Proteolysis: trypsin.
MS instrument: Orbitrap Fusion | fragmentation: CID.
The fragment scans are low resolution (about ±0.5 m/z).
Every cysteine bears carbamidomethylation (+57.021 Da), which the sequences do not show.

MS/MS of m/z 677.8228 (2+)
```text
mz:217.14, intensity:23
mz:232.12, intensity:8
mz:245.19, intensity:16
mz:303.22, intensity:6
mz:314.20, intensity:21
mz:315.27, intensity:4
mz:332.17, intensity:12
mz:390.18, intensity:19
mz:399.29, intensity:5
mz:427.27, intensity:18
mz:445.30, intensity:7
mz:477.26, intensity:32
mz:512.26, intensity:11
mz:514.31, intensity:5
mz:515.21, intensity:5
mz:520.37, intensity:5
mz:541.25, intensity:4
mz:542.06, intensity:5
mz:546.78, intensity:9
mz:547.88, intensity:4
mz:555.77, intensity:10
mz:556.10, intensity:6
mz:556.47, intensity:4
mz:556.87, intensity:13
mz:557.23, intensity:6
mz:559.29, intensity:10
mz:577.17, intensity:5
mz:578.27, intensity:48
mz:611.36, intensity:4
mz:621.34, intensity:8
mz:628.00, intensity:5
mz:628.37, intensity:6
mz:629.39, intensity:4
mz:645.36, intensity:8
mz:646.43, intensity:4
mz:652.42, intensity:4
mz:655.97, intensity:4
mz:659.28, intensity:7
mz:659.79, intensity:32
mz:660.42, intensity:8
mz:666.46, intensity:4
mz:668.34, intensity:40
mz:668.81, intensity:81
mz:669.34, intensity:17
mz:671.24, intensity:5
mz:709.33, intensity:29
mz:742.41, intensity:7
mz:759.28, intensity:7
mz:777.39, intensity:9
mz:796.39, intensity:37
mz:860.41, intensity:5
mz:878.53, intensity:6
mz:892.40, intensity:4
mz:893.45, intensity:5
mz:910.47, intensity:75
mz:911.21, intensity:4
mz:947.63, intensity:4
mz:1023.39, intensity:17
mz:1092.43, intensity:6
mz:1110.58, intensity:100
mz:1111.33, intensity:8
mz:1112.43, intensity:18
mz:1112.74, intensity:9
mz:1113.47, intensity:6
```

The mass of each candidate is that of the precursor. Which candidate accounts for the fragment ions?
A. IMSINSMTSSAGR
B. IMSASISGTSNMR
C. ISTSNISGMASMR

A; IMSINSMTSSAGR. b and y ions matched in the spectrum: 20 for A, 7 for B and 2 for C.

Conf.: 0.99
Peaks accounted for: y2+ 232.12 | y3+ 303.22 | y4+ 390.18 | y5+ 477.26 | y6+ 578.27 | y7+ 709.33 | y8+ 796.39 | y9+ 910.47 | y10+ 1023.39 | y10++ 512.26 | y11+ 1110.58 | y11++ 555.77 | y12++ 621.34 | b2+ 245.19 | b3+ 332.17 | b4+ 445.30 | b5+ 559.29 | b7+ 777.39 | b8+ 878.53 | y9-H2O+ 892.40 | y9-NH3+ 893.45 | y11-H2O+ 1092.43 | y11-H2O++ 546.78 | b3-H2O+ 314.20 | b4-H2O+ 427.27 | b5-H2O+ 541.25 | b6-H2O+ 628.37 | b7-H2O+ 759.28 | b8-H2O+ 860.41 | a2+ 217.14 | p-H2O++ 668.81